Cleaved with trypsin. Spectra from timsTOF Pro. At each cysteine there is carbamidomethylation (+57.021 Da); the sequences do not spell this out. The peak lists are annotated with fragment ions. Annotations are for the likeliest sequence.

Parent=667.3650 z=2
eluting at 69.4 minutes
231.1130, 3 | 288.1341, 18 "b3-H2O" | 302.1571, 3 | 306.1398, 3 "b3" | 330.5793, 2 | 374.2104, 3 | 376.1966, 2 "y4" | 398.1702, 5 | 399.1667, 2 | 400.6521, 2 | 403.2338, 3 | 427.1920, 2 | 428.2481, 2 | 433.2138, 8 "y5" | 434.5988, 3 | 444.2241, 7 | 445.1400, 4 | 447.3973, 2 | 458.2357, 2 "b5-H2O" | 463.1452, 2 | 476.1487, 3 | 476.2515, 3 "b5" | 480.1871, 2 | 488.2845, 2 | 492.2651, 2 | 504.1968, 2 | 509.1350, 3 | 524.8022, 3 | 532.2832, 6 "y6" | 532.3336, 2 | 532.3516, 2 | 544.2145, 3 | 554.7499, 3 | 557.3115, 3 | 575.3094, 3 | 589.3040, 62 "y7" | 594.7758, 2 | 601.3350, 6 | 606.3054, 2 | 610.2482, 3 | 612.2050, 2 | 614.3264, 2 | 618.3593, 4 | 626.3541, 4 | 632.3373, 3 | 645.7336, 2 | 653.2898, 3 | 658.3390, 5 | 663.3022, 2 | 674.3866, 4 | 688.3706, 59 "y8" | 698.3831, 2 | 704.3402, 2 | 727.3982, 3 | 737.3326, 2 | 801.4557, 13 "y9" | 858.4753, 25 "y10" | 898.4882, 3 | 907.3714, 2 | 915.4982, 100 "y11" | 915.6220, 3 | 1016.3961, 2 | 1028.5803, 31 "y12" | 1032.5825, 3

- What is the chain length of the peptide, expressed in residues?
  15 residues.

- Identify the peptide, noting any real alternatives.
  ASFLGGLVGVGGSGR (0.99)